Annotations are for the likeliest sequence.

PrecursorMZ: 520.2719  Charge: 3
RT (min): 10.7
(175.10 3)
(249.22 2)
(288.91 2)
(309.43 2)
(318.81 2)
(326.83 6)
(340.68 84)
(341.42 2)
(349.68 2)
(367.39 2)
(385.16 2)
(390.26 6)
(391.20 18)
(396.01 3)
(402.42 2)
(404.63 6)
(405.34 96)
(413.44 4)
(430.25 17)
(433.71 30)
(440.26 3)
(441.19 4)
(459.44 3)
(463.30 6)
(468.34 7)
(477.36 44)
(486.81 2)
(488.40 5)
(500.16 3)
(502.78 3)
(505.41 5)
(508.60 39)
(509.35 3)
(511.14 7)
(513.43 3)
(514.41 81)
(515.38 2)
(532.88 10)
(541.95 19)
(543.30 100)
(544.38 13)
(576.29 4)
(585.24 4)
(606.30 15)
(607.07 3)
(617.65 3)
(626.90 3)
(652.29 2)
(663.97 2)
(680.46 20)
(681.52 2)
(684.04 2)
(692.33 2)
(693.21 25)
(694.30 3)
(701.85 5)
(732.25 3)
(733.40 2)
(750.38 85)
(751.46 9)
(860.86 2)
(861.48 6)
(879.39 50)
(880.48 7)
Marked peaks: [(175.10, "y1 +R"), (390.26, "y3 +TN"), (606.30, "y5 +ES"), (750.38, "y7 +GS"), (879.39, "y8 +E"), (440.26, "y8(2+)"), (508.60, "y9(2+) +H"), (430.25, "b2 +(tmt)-SL"), (543.30, "b3 +L"), (680.46, "b4 +H"), (340.68, "b4(2+)"), (405.34, "b5(2+) +E"), (433.71, "b6(2+) +G"), (541.95, "b8(2+) +SE"), (532.88, "b8-H2O(2+)"), (477.36, "b7(2+) or y4"), (693.21, "y6 or b11(2+)"), (514.41, "precursor-H2O(3+)"), (544.38, "b3 isotope"), (681.52, "b4 isotope"), (751.46, "y7 isotope"), (880.48, "y8 isotope")]
Putative peptide: (tmt)-SLLHEGSESTNR, secure
Modified residues: a TMT 6/10/11-plex tag on the N-terminus; Error: -0.7 ppm; Share of listed intensity explained: 83%; Bonds covered: 9 of 11; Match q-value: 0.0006; Source protein: Phosphatidylinositol 3,4,5-trisphosphate 5-phosphatase 1 (Inpp5d, Q9ES52); Position in protein: 284-295; Organism: Mus musculus; Precursor neutral mass: 1557.794 Da; Order taken from the database: S1-L2, T10-N11

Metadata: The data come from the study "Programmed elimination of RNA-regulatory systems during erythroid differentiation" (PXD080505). Species listed for the study: Homo sapiens and Mus musculus. Cleavage enzyme: trypsin. Peptides were fragmented with CID. Fragment m/z values are accurate only to about 0.5.